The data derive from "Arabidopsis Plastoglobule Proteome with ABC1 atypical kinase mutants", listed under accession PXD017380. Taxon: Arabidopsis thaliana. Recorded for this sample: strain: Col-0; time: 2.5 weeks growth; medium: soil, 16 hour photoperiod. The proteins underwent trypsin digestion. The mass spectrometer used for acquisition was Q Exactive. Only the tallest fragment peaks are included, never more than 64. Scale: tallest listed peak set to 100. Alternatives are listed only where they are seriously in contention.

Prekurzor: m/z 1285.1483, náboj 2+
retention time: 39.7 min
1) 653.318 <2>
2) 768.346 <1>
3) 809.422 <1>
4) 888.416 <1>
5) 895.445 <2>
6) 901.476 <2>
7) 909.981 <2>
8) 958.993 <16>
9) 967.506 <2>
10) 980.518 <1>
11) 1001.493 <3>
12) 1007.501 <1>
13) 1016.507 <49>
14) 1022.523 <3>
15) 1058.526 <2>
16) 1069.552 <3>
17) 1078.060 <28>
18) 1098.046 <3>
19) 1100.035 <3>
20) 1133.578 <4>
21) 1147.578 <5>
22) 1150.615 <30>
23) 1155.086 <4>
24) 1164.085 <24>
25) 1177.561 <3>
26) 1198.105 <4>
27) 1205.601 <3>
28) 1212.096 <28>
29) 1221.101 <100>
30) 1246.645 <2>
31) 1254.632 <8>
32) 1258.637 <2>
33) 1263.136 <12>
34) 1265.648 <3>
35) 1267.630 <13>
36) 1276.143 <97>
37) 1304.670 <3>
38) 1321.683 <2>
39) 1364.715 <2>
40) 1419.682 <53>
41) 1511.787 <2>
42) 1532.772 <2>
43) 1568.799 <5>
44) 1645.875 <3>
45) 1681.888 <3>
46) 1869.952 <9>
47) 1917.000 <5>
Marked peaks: 1276.143 is precursor-H2O^2, 1419.682 is b13, 1016.507 is b18^2, 1150.615 is y9, 1212.096 is b21^2, 1078.060 is y18^2, 1164.085 is y20^2, 958.993 is b17^2, 1869.952 is y16, 1568.799 is y13, 1917.000 is b17, 1147.578 is b20^2, 1133.578 is y9-NH3, 1155.086 is y20-H2O^2, 1265.648 is y10, 1681.888 is y14, 1304.670 is b12, 1098.046 is b19^2, 1001.493 is b9, 1069.552 is y18-NH3^2, 1205.601 is b11, 1645.875 is b15, 653.318 is y5, 1511.787 is y12, 1532.772 is b14, 901.476 is b16^2, 1364.715 is y11, 1058.526 is b10, 1007.501 is b18-H2O^2, 768.346 is y6, 888.416 is b8
Match: LEGDRESTLGFVDLLRDDYVEK
P(correct): 0.99
Other contenders: -
Mass error: +4.4 ppm; Explained intensity: 71%; Bond coverage: 17 of 21; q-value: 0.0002; Taxon: Arabidopsis thaliana; Order not shown by the fragments: L1-E2, G3-D4, R5-E6, S7-T8